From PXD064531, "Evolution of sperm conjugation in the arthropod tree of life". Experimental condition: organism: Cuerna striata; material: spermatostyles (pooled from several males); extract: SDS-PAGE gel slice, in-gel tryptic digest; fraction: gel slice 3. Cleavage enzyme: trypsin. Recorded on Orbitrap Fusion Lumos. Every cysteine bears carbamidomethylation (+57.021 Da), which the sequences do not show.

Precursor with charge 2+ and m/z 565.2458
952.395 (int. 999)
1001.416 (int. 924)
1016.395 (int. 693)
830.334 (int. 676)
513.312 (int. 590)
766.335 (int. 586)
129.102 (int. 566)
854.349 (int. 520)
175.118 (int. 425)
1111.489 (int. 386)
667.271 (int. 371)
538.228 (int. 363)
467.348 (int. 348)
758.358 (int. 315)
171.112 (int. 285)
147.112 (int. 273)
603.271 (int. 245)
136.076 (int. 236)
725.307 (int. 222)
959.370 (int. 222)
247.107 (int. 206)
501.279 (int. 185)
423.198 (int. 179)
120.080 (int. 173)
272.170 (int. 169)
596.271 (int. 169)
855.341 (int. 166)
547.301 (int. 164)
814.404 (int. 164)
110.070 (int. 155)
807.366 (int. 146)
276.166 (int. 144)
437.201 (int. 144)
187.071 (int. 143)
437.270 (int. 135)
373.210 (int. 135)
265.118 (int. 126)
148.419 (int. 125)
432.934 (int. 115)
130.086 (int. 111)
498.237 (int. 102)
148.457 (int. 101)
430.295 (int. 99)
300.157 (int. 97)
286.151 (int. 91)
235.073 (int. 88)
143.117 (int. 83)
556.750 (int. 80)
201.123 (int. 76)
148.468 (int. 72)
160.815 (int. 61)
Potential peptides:
  LGEYEDM[Oxidation]TR [99%]
Chemical formula: C46H72N12O19S; Calculated monoisotopic mass: 1128.4757 Da; Precursor error: +1.2 ppm; Matched intensity: 42%; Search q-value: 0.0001; Observed mass: 1128.477 Da
Matched peaks: 136.076 [immonium Y] | 143.117 [a2] | 171.112 [b2] | 175.118 [y1] | 276.166 [y2] | 300.157 [b3] | 423.198 [y3] | 538.228 [y4] | 603.271 [y5-CH4SO] | 667.271 [y5] | 766.335 [y6-CH4SO] | 830.334 [y6] | 952.395 [y8-CH4SO] | 959.370 [y7] | 1016.395 [y8]